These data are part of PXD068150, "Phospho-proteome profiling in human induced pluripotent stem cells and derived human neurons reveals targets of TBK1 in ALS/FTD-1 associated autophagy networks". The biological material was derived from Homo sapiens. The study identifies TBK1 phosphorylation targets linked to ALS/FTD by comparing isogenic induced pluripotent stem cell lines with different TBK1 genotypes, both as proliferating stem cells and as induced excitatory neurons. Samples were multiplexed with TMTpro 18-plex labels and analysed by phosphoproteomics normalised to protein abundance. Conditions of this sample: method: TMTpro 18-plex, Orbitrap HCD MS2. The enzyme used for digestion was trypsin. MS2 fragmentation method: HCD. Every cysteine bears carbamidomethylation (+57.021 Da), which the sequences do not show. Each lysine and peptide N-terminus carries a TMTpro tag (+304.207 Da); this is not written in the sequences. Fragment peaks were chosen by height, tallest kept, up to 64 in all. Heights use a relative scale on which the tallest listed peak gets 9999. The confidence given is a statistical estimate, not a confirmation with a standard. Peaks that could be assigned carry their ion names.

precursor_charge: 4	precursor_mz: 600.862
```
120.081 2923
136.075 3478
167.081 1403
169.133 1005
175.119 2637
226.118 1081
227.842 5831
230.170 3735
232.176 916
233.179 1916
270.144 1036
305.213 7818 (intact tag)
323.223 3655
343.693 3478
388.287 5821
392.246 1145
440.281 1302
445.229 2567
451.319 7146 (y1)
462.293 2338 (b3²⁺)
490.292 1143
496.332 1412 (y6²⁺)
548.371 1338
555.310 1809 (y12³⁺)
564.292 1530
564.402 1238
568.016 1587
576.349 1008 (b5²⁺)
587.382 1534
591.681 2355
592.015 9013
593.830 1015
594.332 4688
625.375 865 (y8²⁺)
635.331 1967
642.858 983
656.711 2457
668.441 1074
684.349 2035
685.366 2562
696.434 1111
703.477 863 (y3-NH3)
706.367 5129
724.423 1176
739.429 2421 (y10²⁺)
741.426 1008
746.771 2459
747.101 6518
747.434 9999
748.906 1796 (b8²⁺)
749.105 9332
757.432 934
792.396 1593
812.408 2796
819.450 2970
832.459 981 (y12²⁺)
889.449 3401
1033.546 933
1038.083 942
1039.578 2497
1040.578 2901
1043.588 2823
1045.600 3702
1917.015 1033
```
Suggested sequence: KADVEEESLALRK 90%
Modified residues: only the fixed ones | Theoretical neutral mass: 2399.4206 Da | Cleavages seen: 6 of 12 | Protein match: Proliferation marker protein Ki-67 (MKI67, P46013)